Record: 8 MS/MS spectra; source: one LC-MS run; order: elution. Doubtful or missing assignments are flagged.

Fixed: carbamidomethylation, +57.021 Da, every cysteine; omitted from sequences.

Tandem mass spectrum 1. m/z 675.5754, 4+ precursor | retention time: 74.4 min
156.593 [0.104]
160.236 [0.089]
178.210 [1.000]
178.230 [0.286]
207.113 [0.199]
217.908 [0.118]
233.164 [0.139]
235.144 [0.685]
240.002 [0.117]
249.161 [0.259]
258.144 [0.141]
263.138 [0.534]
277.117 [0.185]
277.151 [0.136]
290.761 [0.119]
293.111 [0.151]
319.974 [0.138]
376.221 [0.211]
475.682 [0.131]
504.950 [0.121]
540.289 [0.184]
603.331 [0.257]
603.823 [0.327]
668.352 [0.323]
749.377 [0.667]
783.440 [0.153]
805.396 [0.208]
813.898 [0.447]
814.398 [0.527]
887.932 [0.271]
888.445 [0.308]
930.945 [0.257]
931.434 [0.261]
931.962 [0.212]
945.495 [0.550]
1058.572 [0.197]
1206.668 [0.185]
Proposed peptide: YVIYNGESFEYEFIYK[GG]HQQK (confidence 0.90)
Monoisotopic mass: 2698.2704 Da; Share of listed intensity explained: 46%; Cleavages seen: 8 of 19; Residues the ladder does not order: Y1-V2, Y4-E7, S8-F9, Y11-F13, Y15-K16, H17-K20
Peak assignments:
156.593 [0.104] [?]
160.236 [0.089] [?]
178.210 [1.000] [?]
178.230 [0.286] [?]
207.113 [0.199] [?]
217.908 [0.118] [?]
233.164 [0.139] [?]
235.144 [0.685] [a2]
240.002 [0.117] [?]
249.161 [0.259] [?]
258.144 [0.141] [y2-NH3]
263.138 [0.534] [b2]
277.117 [0.185] [int FE]
277.151 [0.136] [?]
290.761 [0.119] [?]
293.111 [0.151] [int EY]
319.974 [0.138] [?]
376.221 [0.211] [b3]
475.682 [0.131] [?]
504.950 [0.121] [?]
540.289 [0.184] [y4]
603.331 [0.257] [?]
603.823 [0.327] [?]
668.352 [0.323] [?]
749.377 [0.667] [y10++]
783.440 [0.153] [?]
805.396 [0.208] [?]
813.898 [0.447] [y11++]
814.398 [0.527] [y11++ 13C]
887.932 [0.271] [?]
888.445 [0.308] [?]
930.945 [0.257] [y13++]
931.434 [0.261] [?]
931.962 [0.212] [?]
945.495 [0.550] [y6]
1058.572 [0.197] [y7]
1206.668 [0.185] [?]

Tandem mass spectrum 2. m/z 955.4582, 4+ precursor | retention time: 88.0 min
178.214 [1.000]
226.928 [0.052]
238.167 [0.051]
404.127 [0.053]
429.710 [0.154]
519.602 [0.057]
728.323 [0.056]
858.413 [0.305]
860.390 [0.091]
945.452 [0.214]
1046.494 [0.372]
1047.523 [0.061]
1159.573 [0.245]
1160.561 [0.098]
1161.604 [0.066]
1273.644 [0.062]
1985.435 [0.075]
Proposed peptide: TSQDYQALTVHDNLAMK[GG]ICNEILTSPCSPEIR (confidence 0.60)
Peak assignments:
178.214 [1.000] [?]
226.928 [0.052] [?]
238.167 [0.051] [?]
404.127 [0.053] [?]
429.710 [0.154] [y7++]
519.602 [0.057] [?]
728.323 [0.056] [b13-H2O++]
858.413 [0.305] [y7]
860.390 [0.091] [?]
945.452 [0.214] [y8]
1046.494 [0.372] [y9]
1047.523 [0.061] [?]
1159.573 [0.245] [y10]
1160.561 [0.098] [?]
1161.604 [0.066] [?]
1273.644 [0.062] [?]
1985.435 [0.075] [?]

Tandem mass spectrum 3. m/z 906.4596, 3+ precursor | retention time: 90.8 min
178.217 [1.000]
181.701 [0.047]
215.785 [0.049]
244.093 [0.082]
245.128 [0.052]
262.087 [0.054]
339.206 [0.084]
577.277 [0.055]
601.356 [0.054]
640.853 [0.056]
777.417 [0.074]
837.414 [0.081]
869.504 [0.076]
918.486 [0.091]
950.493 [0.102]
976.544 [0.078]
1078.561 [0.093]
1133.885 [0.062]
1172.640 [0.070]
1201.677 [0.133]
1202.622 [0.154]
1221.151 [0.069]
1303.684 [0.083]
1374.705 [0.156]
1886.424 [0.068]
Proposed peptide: QDCTPSLK[GG]SLVATGNLLDLEETAK (confidence 0.90)
Monoisotopic mass: 2716.3589 Da; Share of listed intensity explained: 21%; Cleavages seen: 6 of 23; Residues the ladder does not order: Q1-D2, C3-V11, G14-L16, L17-L19, E20-K24
Peak assignments:
178.217 [1.000] [?]
181.701 [0.047] [?]
215.785 [0.049] [?]
244.093 [0.082] [b2]
245.128 [0.052] [?]
262.087 [0.054] [?]
339.206 [0.084] [?]
577.277 [0.055] [y5]
601.356 [0.054] [?]
640.853 [0.056] [?]
777.417 [0.074] [?]
837.414 [0.081] [?]
869.504 [0.076] [?]
918.486 [0.091] [y8]
950.493 [0.102] [?]
976.544 [0.078] [?]
1078.561 [0.093] [?]
1133.885 [0.062] [?]
1172.640 [0.070] [?]
1201.677 [0.133] [?]
1202.622 [0.154] [y11]
1221.151 [0.069] [?]
1303.684 [0.083] [y12]
1374.705 [0.156] [y13]
1886.424 [0.068] [?]

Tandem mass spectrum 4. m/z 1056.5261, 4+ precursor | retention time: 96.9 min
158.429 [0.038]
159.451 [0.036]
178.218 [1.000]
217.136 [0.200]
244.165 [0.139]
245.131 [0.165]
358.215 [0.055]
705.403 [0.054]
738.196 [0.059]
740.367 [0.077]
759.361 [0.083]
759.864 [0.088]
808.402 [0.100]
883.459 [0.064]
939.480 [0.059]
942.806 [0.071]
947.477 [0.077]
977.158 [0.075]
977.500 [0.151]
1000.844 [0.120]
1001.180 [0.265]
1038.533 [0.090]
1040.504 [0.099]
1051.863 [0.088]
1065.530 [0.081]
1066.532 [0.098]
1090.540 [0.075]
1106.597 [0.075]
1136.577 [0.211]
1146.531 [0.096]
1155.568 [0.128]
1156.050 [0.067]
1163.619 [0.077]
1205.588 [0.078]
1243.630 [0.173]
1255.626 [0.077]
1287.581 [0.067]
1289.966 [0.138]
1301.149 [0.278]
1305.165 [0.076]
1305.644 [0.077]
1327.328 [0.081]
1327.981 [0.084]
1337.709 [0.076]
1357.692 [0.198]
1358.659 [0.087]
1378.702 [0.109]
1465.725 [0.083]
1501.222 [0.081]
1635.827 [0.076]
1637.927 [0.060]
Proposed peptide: MLLADQGQSWKEEVVTVETWQEGSLK[GG]ASCLYGQLPK (confidence 0.90)
Monoisotopic mass: 4222.0715 Da; Share of listed intensity explained: 25%; Cleavages seen: 10 of 35; Residues the ladder does not order: M1-L2, A4-V14, V15-E18, T19-E22, G23-L25, S28-L30, Y31-L34, P35-K36
Peak assignments:
158.429 [0.038] [?]
159.451 [0.036] [?]
178.218 [1.000] [?]
217.136 [0.200] [a2]
244.165 [0.139] [y2]
245.131 [0.165] [b2]
358.215 [0.055] [b3]
705.403 [0.054] [y6]
738.196 [0.059] [?]
740.367 [0.077] [?]
759.361 [0.083] [?]
759.864 [0.088] [?]
808.402 [0.100] [b14++]
883.459 [0.064] [?]
939.480 [0.059] [?]
942.806 [0.071] [?]
947.477 [0.077] [?]
977.158 [0.075] [?]
977.500 [0.151] [?]
1000.844 [0.120] [?]
1001.180 [0.265] [?]
1038.533 [0.090] [?]
1040.504 [0.099] [?]
1051.863 [0.088] [?]
1065.530 [0.081] [y9]
1066.532 [0.098] [y9 13C]
1090.540 [0.075] [y18++]
1106.597 [0.075] [?]
1136.577 [0.211] [y10]
1146.531 [0.096] [y19-NH3++]
1155.568 [0.128] [?]
1156.050 [0.067] [?]
1163.619 [0.077] [?]
1205.588 [0.078] [?]
1243.630 [0.173] [?]
1255.626 [0.077] [?]
1287.581 [0.067] [?]
1289.966 [0.138] [?]
1301.149 [0.278] [?]
1305.165 [0.076] [?]
1305.644 [0.077] [?]
1327.328 [0.081] [b34+++]
1327.981 [0.084] [?]
1337.709 [0.076] [?]
1357.692 [0.198] [?]
1358.659 [0.087] [?]
1378.702 [0.109] [y11]
1465.725 [0.083] [?]
1501.222 [0.081] [?]
1635.827 [0.076] [y14]
1637.927 [0.060] [?]

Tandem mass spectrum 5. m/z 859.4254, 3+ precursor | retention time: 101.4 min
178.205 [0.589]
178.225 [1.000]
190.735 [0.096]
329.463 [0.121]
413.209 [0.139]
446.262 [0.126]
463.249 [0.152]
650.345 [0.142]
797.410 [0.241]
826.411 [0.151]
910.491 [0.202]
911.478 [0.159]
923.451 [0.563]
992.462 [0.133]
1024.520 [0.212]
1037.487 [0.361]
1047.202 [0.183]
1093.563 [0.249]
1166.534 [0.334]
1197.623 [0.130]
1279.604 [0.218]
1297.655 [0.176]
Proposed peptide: NHIWVFINCLIENPTFDSQTK (confidence 0.90)
Monoisotopic mass: 2575.2529 Da; Share of listed intensity explained: 46%; Cleavages seen: 9 of 20; Residues the ladder does not order: N1-V5, C9-L10, P14-D17, S18-K21
Peak assignments:
178.205 [0.589] [?]
178.225 [1.000] [?]
190.735 [0.096] [?]
329.463 [0.121] [?]
413.209 [0.139] [?]
446.262 [0.126] [?]
463.249 [0.152] [y4]
650.345 [0.142] [b5]
797.410 [0.241] [b6]
826.411 [0.151] [?]
910.491 [0.202] [b7]
911.478 [0.159] [?]
923.451 [0.563] [y8]
992.462 [0.133] [?]
1024.520 [0.212] [b8]
1037.487 [0.361] [y9]
1047.202 [0.183] [?]
1093.563 [0.249] [?]
1166.534 [0.334] [y10]
1197.623 [0.130] [?]
1279.604 [0.218] [y11]
1297.655 [0.176] [b10]

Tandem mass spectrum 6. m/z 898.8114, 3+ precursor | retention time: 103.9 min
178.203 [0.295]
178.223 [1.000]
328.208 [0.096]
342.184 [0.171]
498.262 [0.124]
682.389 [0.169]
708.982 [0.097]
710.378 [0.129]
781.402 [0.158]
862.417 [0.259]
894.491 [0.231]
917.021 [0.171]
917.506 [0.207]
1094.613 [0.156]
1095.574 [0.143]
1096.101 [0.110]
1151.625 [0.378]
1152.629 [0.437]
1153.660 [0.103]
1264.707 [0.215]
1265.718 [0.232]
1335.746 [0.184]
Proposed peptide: MPIYGTAQPSAK[GG]ALGSILAYLTDAK (confidence 0.90)
Monoisotopic mass: 2693.4098 Da; Share of listed intensity explained: 62%; Cleavages seen: 10 of 24; Residues the ladder does not order: M1-I3, G5-Q8, P9-K12, S16-I17, Y20-K25
Peak assignments:
178.203 [0.295] [?]
178.223 [1.000] [?]
328.208 [0.096] [?]
342.184 [0.171] [b3]
498.262 [0.124] [int PSAK[GG]]
682.389 [0.169] [int PSAK[GG]AL]
708.982 [0.097] [?]
710.378 [0.129] [y6]
781.402 [0.158] [y7]
862.417 [0.259] [b8]
894.491 [0.231] [y8]
917.021 [0.171] [y17++]
917.506 [0.207] [?]
1094.613 [0.156] [y10]
1095.574 [0.143] [y21++]
1096.101 [0.110] [?]
1151.625 [0.378] [y11]
1152.629 [0.437] [y11 13C]
1153.660 [0.103] [?]
1264.707 [0.215] [y12]
1265.718 [0.232] [y12 13C]
1335.746 [0.184] [y13]

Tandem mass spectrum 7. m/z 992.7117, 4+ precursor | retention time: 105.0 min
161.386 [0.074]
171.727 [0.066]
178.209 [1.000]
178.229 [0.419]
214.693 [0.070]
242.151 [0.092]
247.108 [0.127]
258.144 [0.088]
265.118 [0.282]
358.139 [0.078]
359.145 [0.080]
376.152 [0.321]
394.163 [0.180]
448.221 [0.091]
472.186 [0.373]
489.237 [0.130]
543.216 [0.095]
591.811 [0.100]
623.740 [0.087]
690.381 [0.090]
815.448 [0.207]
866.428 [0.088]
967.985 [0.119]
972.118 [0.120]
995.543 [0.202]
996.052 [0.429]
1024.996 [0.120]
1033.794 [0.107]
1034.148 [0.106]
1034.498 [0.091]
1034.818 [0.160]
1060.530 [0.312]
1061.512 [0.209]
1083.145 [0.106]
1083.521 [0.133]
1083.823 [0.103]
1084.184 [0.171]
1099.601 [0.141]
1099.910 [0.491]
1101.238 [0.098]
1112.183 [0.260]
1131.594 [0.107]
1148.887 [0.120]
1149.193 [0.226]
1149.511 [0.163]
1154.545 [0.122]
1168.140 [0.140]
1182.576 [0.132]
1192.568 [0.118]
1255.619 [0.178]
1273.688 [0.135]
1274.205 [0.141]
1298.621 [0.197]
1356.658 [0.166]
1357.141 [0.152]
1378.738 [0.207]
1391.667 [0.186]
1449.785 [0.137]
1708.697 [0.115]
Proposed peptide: EYTLQSFGEMADSFK[GG]ADYFNMPVHMVPTELVEK (confidence 0.90)
Monoisotopic mass: 3966.8154 Da; Share of listed intensity explained: 25%; Cleavages seen: 10 of 32; Residues the ladder does not order: E1-T3, Q5-F7, G8-M10, A11-D12, S13-K15, D17-M21, P22-V23, H24-V26, P27-K33
Peak assignments:
161.386 [0.074] [?]
171.727 [0.066] [?]
178.209 [1.000] [?]
178.229 [0.419] [?]
214.693 [0.070] [?]
242.151 [0.092] [?]
247.108 [0.127] [?]
258.144 [0.088] [y2-H2O]
265.118 [0.282] [a2]
358.139 [0.078] [?]
359.145 [0.080] [?]
376.152 [0.321] [b3-H2O]
394.163 [0.180] [b3]
448.221 [0.091] [?]
472.186 [0.373] [?]
489.237 [0.130] [b4-H2O]
543.216 [0.095] [?]
591.811 [0.100] [y10++]
623.740 [0.087] [?]
690.381 [0.090] [?]
815.448 [0.207] [y7]
866.428 [0.088] [?]
967.985 [0.119] [?]
972.118 [0.120] [?]
995.543 [0.202] [?]
996.052 [0.429] [?]
1024.996 [0.120] [y17++]
1033.794 [0.107] [y26+++]
1034.148 [0.106] [?]
1034.498 [0.091] [?]
1034.818 [0.160] [?]
1060.530 [0.312] [y18++]
1061.512 [0.209] [?]
1083.145 [0.106] [?]
1083.521 [0.133] [?]
1083.823 [0.103] [?]
1084.184 [0.171] [?]
1099.601 [0.141] [?]
1099.910 [0.491] [?]
1101.238 [0.098] [?]
1112.183 [0.260] [?]
1131.594 [0.107] [?]
1148.887 [0.120] [?]
1149.193 [0.226] [?]
1149.511 [0.163] [?]
1154.545 [0.122] [y29+++]
1168.140 [0.140] [?]
1182.576 [0.132] [?]
1192.568 [0.118] [?]
1255.619 [0.178] [?]
1273.688 [0.135] [?]
1274.205 [0.141] [?]
1298.621 [0.197] [y21++]
1356.658 [0.166] [?]
1357.141 [0.152] [?]
1378.738 [0.207] [y12]
1391.667 [0.186] [y23++]
1449.785 [0.137] [?]
1708.697 [0.115] [?]

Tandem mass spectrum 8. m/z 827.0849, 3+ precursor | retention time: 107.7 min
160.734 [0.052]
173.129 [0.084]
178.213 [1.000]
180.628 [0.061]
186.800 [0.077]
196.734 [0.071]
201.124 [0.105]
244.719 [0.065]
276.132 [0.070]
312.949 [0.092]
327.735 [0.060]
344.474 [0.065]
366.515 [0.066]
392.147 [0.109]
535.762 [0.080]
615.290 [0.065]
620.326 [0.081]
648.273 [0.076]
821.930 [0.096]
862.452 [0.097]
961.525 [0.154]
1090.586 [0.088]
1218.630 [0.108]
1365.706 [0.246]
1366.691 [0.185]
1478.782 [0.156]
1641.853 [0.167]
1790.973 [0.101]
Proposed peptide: ISFDEFVYIFQEVK[GG]SSDIAK (confidence 0.90)
Monoisotopic mass: 2478.2319 Da; Share of listed intensity explained: 38%; Cleavages seen: 9 of 19; Residues the ladder does not order: I1-S2, F3-V7, S15-K20
Peak assignments:
160.734 [0.052] [?]
173.129 [0.084] [a2]
178.213 [1.000] [?]
180.628 [0.061] [?]
186.800 [0.077] [?]
196.734 [0.071] [?]
201.124 [0.105] [b2]
244.719 [0.065] [?]
276.132 [0.070] [?]
312.949 [0.092] [?]
327.735 [0.060] [?]
344.474 [0.065] [?]
366.515 [0.066] [?]
392.147 [0.109] [int FDE]
535.762 [0.080] [?]
615.290 [0.065] [?]
620.326 [0.081] [y6]
648.273 [0.076] [?]
821.930 [0.096] [?]
862.452 [0.097] [y7]
961.525 [0.154] [y8]
1090.586 [0.088] [y9]
1218.630 [0.108] [y10]
1365.706 [0.246] [y11]
1366.691 [0.185] [?]
1478.782 [0.156] [y12]
1641.853 [0.167] [y13]
1790.973 [0.101] [?]

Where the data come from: Source species: Homo sapiens. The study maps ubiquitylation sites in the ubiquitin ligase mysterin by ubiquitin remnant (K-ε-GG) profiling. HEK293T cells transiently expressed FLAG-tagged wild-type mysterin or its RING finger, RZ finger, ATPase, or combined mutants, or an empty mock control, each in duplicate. Recorded for this sample: strain: HEK293T; material: cells; genotype: mysterin RING finger mutant (H4014N) overexpression; extract: K-ε-GG ubiquitin remnant peptide enrichment. Protein cleavage by trypsin. Mass spectrometer: Orbitrap Fusion Lumos. Fragmentation method: HCD.